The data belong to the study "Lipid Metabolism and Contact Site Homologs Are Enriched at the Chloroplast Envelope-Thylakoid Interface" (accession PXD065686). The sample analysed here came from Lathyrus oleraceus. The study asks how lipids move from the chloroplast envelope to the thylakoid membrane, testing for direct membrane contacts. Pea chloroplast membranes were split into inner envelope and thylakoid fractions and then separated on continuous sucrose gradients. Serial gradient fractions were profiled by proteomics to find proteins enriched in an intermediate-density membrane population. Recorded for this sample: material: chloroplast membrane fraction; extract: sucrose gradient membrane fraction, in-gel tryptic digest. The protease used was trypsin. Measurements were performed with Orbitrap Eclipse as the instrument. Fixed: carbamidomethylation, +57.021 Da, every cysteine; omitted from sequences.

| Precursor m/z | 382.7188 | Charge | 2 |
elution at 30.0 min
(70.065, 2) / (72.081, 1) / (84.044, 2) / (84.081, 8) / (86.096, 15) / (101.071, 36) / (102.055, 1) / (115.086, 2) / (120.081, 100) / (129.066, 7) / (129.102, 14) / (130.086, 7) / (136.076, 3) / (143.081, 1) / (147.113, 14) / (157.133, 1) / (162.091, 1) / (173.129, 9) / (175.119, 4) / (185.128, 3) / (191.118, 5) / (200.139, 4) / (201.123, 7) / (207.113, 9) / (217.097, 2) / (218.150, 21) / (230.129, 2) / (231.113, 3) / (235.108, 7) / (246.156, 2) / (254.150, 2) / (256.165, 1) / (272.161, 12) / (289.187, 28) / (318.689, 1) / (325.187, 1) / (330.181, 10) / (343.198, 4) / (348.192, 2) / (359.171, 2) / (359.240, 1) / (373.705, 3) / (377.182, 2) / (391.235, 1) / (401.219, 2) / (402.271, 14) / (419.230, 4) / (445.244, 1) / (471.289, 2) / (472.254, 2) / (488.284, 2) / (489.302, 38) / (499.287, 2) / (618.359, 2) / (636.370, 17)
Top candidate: GAFSIAAK (99%)
Formula: C35H57N9O10
Precursor error: +0.3 ppm
Backbone bonds with an ion: 6 of 7
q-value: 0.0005
Protein: 1-acyl-sn-glycerol-3-phosphate acyltransferase (KIW84_010589, A0A9D4YMI0)
Species: Pisum sativum
Residues the ladder does not order: G1-A2
What each peak is: 147.113 = y1, 218.150 = y2, 289.187 = y3, 402.271 = y4, 489.302 = y5, 636.370 = y6, 318.689 = y6 2+, 129.066 = b2, 129.102 = y1-H2O, 130.086 = y1-NH3, 200.139 = y2-H2O, 201.123 = y2-NH3, 272.161 = y3-NH3, 471.289 = y5-H2O, 618.359 = y6-H2O, 101.071 = a2, 115.086 = internal-AA-CO, 143.081 = internal-AA, 157.133 = internal-IA-CO, 185.128 = internal-IA, 207.113 = internal-FS-CO, 217.097 = internal-FS-H2O, 235.108 = internal-FS, 256.165 = internal-IAA, 330.181 = internal-FSI-H2O, 343.198 = internal-SIAA, 348.192 = internal-FSI, 419.230 = internal-AFSI, 84.081 = imm K-NH3, 86.096 = imm L/I, 120.081 = imm F